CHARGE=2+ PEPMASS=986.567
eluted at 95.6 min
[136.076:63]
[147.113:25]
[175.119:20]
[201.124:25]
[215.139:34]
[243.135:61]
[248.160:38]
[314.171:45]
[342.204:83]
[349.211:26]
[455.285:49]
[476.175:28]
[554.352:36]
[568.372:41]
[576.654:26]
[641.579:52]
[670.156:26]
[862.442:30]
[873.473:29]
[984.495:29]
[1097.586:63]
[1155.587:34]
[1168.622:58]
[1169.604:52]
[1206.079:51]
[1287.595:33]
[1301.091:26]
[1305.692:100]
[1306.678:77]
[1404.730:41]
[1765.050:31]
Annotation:
y12: 1305.692
b3: 342.204
imm(Y): 136.076
y10: 1097.586
y11: 1168.622
b4: 455.285
y13: 1404.730
b5: 568.372
y2: 248.160
y16(2+): 873.473
y9: 984.495
y3: 349.211
y1: 147.113
int IS: 201.124
Match: ILDLLVHAISINSAYTTK (confidence 99%)
Modified residues: none
Elemental formula: C90H150N22O27
Share of listed intensity explained: 50%
Bonds covered: 11 of 17
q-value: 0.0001
Source protein: Calcium-transporting ATPase (Atp2b3, Q0VF55)
Organism: Mus musculus
Precursor neutral mass: 1971.119 Da

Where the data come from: The specimen is from Mus musculus. Sample conditions: material: brain tryptic digest; dose: 100 ng peptide injected. Peptides were generated by digestion with trypsin. Run on Q Exactive, fragmented with HCD.